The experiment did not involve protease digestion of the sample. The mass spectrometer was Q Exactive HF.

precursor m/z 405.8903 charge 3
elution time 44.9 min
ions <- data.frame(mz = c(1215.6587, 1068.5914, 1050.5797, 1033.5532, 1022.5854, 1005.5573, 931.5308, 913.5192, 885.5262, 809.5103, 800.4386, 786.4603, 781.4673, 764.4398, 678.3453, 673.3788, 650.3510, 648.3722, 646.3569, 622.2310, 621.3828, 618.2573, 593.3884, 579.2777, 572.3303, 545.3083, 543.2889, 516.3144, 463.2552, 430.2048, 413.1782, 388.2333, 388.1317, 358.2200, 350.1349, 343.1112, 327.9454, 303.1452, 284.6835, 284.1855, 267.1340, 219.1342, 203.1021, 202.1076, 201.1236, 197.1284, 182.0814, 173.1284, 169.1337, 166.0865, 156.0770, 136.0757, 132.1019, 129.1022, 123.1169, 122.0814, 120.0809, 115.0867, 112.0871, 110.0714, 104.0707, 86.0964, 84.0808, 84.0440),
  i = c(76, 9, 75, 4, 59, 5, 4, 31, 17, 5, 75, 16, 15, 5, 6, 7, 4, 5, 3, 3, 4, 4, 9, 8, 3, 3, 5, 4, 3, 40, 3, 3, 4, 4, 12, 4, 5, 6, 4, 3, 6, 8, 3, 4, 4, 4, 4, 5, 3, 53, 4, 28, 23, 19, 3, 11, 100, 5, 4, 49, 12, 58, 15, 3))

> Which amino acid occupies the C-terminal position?
Phenylalanine, symbol F.

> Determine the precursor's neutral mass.
Using (m/z − 1.00728) × 3, the mass is 1214.649 Da.

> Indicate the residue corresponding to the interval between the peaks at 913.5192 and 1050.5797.
The spacing of 137.0605 matches histidine (H), whose residue mass is 137.0589.

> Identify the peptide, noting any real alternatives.
RASDLTRIHF 99%

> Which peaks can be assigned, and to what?
86.0964	immonium L/I
110.0714	immonium H
112.0871	immonium R-17
120.0809	immonium F
166.0865	y1
303.1452	y2
413.1782	b4-17
430.2048	b4
543.2889	b5
572.3303	y4
673.3788	y5
786.4603	y6
800.4386	b7
885.5262	a8
913.5192	b8
1022.5854	a9
1033.5532	b9-17
1050.5797	b9
1215.6587	prec

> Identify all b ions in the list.
b4, b5, b7, b8 and b9.

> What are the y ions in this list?
y1, y2, y4, y5 and y6.

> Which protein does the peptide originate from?
ADP-dependent glucokinase (ADPGK, Q9BRR6, Homo sapiens), residues 372 to 381.